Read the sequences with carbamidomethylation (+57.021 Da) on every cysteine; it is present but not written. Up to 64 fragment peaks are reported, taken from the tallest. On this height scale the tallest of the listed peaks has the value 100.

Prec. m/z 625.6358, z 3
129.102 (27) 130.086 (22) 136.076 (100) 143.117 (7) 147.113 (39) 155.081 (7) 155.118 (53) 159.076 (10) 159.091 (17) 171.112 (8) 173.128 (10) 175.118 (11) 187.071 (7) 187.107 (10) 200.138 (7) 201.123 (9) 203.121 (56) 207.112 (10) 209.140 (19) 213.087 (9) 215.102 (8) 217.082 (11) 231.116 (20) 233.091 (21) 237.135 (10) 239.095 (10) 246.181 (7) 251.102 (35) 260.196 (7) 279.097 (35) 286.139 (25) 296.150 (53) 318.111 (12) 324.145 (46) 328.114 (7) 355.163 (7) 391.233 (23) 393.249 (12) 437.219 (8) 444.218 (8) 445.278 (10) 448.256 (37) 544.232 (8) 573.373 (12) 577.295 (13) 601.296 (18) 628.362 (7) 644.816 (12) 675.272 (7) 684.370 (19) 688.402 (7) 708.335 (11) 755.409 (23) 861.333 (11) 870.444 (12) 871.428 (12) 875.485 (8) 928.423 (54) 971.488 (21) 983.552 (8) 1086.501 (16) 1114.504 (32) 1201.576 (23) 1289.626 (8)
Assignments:
- 147.113: y1 +K
- 260.196: y2 +I
- 445.278: y5 +GAG
- 573.373: y6 +K
- 688.402: y7 +D
- 1201.576: y11
- 601.296: y11²⁺
- 644.816: y12²⁺ +S
- 231.116: b2 +VM
- 129.102: y1-H2O
- 130.086: y1-NH3
- 971.488: y9-H2O
- 203.121: a2
- 286.139: int(ADV)
- 318.111: int(MAD)
- 328.114: int(PDD)
- 159.091: immonium W
Putative peptide: VMADVASPDDWDKGAGIK
Probability correct: 0.90
Calculated mass: 1873.8880 Da
Mass error: -1.3 ppm
Bonds covered: 8 of 17
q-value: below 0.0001
Measured neutral mass: 1873.886 Da
Residues whose order the peaks leave open: V1-M2, A3-A6, P8-W11, G14-G16
Likely co-fragmented peptide: HWGYMEGPFK, charge 2, m/z 626.28; its peaks: b2 324.145, y3 391.233, y4 448.256, b4 544.232, y5 577.295, b5 675.272, y6 708.335, b7 861.333, y8 928.423, y9 1114.504

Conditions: Species: Glycine max. Conditions of this sample: material: leaf; setting: growth chamber, vermiculite; time: 28 days after planting. The peptides come from proteins digested with trypsin. Spectra from Q Exactive HF.